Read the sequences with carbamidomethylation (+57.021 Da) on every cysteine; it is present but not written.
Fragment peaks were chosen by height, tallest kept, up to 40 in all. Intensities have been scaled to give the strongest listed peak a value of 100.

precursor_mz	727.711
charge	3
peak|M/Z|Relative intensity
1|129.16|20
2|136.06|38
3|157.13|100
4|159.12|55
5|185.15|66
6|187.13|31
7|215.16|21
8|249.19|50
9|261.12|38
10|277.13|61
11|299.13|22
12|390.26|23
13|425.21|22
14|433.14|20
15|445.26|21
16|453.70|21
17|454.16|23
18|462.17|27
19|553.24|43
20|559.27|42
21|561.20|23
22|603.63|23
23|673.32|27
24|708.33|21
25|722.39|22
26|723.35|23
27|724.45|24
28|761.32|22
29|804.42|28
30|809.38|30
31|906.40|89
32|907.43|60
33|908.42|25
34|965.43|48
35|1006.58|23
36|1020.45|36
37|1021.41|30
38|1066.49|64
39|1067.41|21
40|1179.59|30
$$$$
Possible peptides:
- AIADYTQALTINPSYNLANK (prob. 90%)
Calculated monoisotopic mass: 2180.1113 Da
Bond coverage: 8 of 19
From protein: Tetratricopeptide TPR_2 (Tery_3314, Q10ZA6)
Location: 134-153
Protein's organism: Trichodesmium erythraeum
Observed mass: 2180.111 Da
Fragment assignments:
  261.12 y2
  445.26 y4
  559.27 y5
  722.39 y6
  809.38 y7
  906.40 y8
  454.16 y8^2
  1020.45 y9
  185.15 b2
  157.13 a2
  136.06 Imm-Y
  907.43 y8 13C
  1021.41 y9 13C

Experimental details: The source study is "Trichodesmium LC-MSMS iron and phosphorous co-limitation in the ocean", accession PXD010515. The material is from Trichodesmium erythraeum IMS101. Protease for the digest: trypsin. The instrument used was Orbitrap Fusion. The fragment scans are low resolution (about ±0.5 m/z).